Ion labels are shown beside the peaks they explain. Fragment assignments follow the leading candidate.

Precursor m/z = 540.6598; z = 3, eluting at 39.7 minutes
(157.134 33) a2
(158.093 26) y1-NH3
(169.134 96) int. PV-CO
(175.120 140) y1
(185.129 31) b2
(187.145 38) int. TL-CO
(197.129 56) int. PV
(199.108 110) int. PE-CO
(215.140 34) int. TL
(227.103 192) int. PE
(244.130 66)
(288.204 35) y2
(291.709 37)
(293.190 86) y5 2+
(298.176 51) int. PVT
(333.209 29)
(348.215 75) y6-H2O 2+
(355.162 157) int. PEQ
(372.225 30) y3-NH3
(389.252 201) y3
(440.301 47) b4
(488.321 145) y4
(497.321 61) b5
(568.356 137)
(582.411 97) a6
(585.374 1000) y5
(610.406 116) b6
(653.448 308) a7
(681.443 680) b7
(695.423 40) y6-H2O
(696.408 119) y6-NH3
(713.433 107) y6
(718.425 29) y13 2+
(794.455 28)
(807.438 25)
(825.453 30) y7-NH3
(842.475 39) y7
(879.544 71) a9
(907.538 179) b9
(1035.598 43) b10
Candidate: IAVRGLAPEQPVTLR (prob. 99%)
Matched intensity: 93% | Bonds covered: 12 of 14 | Precursor neutral mass: 1618.958 Da | Stretches of unproven order: I1-A2, V3-R4

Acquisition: The sample was prepared from Homo sapiens. Peptides were produced with trypsin as the protease. MS/MS fragmentation: HCD.